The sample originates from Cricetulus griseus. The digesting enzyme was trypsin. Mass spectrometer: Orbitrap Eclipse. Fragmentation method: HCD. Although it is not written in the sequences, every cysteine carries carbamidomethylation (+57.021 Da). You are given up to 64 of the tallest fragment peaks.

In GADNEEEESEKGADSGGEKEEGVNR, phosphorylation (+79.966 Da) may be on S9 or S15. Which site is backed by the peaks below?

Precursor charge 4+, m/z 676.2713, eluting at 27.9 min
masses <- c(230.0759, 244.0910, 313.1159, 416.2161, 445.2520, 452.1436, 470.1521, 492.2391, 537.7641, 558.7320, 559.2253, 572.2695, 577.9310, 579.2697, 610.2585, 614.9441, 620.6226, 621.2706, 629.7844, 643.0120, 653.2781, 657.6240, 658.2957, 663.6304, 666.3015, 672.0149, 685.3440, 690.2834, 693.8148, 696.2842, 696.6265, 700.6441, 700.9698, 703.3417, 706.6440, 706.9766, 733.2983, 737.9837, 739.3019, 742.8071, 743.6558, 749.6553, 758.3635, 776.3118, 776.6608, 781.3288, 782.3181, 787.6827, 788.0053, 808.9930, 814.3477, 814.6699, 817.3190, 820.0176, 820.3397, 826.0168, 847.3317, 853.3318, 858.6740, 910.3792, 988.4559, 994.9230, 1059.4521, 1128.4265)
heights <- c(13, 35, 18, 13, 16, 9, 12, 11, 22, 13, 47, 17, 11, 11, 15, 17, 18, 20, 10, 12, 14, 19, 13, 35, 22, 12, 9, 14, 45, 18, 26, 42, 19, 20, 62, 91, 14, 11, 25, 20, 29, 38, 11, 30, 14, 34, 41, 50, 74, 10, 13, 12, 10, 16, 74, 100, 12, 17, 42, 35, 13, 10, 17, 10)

The position is S15, as in GADNEEEESEKGADS[+79.9663]GGEKEEGVNR. S15 fits y11²⁺ at 621.2706 and y14²⁺ at 742.8071; the alternative, S9, fails to.

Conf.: 98%
Matched peaks:
ion	m/z
y22³⁺	820.34
y14-H3PO4²⁺	693.81
y23³⁺	858.67
y21³⁺	782.32
b3	244.09
y20³⁺	739.30
y10²⁺	537.76
y14²⁺	742.81
y6	703.34
y11²⁺	621.27
y19³⁺	696.28
y20-H3PO4²⁺	1059.45
y11-H3PO4²⁺	572.27
y4	445.25
y17³⁺	610.26
y18³⁺	653.28
y7²⁺	416.22
b5-NH3	470.15
prec-NH3⁴⁺	672.01
y12-H3PO4²⁺	629.78